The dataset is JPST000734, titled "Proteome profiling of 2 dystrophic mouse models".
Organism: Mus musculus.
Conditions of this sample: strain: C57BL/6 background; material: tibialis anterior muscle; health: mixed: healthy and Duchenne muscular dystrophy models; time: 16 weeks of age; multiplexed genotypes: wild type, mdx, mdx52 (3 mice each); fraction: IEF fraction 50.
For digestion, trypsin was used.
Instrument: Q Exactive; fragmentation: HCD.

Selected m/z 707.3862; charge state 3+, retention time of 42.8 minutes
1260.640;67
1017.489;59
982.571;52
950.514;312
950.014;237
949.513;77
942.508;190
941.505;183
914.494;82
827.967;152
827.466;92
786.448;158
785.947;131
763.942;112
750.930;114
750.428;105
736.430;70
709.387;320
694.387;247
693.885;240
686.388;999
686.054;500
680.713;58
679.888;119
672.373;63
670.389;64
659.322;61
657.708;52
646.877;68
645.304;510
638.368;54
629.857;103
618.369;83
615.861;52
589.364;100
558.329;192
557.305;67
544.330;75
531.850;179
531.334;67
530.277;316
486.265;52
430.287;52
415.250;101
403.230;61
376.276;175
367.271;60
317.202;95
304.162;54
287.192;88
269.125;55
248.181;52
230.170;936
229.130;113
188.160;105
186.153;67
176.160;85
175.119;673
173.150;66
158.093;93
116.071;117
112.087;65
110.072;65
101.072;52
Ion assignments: 175.119 is y_1; 304.162 is y_2; 403.230 is y_3; 287.192 is b_1; 415.250 is b_2; 530.277 is b_3; 645.304 is b_4; 558.329 is b_6++; 629.857 is b_7++; 693.885 is b_8++; 750.428 is b_9++; 785.947 is b_10++; 158.093 is y_1-NH3; 486.265 is y_4-CH4SO; 557.305 is y_5-CH4SO; 670.389 is y_6-CH4SO; 941.505 is y_8-CH4SO; 686.054 is precursor-CH4SO+++; 101.072 is Imm-Q; 112.087 is Imm-R-NH3; 230.170 is tag ion; 686.388 is precursor-CH4SO+++ isotope; 694.387 is b_8++ isotope; 750.930 is b_9++ isotope; 786.448 is b_10++ isotope; 942.508 is y_8-CH4SO isotope
Ranking:
1. (+229.16)-GQDDLK(+229.16)E(+14.02)QLAM(+15.99)VER	0.90
Modifications: a TMT 6/10/11-plex tag on the N-terminus, a TMT 6/10/11-plex tag on K6, methylation on E7 and oxidation on M11
Monoisotopic mass: 2119.1349 Da
Share of listed intensity explained: 63%
Backbone bonds with an ion: 12 of 13
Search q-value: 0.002
Species: Mus musculus